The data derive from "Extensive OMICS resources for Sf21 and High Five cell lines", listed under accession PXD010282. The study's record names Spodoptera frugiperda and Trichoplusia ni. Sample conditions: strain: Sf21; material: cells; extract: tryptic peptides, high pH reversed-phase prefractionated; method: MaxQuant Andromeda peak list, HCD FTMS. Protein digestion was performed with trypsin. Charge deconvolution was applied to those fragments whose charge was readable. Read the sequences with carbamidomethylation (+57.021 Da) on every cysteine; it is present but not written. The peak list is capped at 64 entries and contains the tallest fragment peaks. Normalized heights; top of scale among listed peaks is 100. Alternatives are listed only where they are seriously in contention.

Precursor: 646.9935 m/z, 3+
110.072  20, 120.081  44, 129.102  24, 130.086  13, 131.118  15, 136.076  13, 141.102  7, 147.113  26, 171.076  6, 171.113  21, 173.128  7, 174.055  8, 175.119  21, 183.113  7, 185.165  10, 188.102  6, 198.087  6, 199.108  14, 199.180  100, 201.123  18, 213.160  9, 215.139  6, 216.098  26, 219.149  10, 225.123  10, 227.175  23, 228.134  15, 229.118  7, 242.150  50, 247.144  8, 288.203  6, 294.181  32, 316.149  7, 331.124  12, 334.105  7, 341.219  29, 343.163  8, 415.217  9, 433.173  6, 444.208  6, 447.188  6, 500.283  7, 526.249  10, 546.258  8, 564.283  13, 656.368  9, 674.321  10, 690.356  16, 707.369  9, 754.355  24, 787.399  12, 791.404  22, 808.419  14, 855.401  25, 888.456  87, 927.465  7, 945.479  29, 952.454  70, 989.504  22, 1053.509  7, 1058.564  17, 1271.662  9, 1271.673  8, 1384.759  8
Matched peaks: 175.119 = y1+; 288.203 = y2+; 564.283 = y4+; 754.355 = y5+; 855.401 = y6+; 952.454 = y7+; 1053.509 = y8+; 242.150 = b2+; 341.219 = b3+; 656.368 = b6+; 787.399 = b7+; 500.283 = y4-CH4SO+; 690.356 = y5-CH4SO+; 791.404 = y6-CH4SO+; 888.456 = y7-CH4SO+; 989.504 = y8-CH4SO+; 225.123 = b2-NH3+; 316.149 = LSD internal; 334.105 = SDM internal; 415.217 = VLSD internal; 433.173 = SDMV internal; 447.188 = LSDM internal
Ranked matches:
1) IQVLSDMVTPTW(+3.99)EM(+15.99)IR: 90%
Mods: oxidation to kynurenine on W12 and oxidation on M14 | Monoisotopic mass: 1937.9591 Da | Error: -0.2 ppm | Share of listed intensity explained: 42% | Bond coverage: 11 of 15 | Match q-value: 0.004 | Neutral mass: 1937.959 Da